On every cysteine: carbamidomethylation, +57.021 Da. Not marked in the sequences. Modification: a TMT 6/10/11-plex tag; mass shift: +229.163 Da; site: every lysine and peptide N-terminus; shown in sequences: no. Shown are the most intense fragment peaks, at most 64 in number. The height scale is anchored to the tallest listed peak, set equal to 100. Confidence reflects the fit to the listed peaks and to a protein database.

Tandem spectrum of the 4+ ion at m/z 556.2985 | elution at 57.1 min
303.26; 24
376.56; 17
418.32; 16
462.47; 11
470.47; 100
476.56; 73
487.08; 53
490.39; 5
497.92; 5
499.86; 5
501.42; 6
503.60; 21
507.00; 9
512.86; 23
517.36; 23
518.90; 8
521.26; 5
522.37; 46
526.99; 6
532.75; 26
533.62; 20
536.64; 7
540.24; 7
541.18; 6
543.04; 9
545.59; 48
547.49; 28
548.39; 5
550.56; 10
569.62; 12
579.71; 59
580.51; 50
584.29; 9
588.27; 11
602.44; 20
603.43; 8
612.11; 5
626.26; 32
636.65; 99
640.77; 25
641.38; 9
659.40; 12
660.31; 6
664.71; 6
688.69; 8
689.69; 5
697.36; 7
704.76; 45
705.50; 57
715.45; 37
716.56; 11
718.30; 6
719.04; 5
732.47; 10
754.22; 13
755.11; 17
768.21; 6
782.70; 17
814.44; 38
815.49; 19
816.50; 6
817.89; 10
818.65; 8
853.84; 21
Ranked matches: none found
Measured neutral mass: 2221.165 Da

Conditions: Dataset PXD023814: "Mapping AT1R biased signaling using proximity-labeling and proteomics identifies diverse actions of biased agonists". The sample under study is from Homo sapiens. Doxycycline-induced AT1R-APEX cells, biotin-phenol/H2O2 labeling, TCA precipitation, streptavidin enrichment, LysC/trypsin on-bead digestion, SL-TMT labeling and pooling, Sep-Pak C18; Orbitrap Fusion / Fusion Lumos LC-MS/MS. Conditions of this sample: material: cells (streptavidin-enriched proximity-labeled proteins); genotype: doxycycline-inducible AT1R-APEX overexpression; extract: biotin-streptavidin enrichment; method: TMT multiplexed labeling, Orbitrap. For digestion, trypsin was used. Ion dissociation was performed by CID. Fragments were measured at unit resolution, so match them within 0.5 m/z.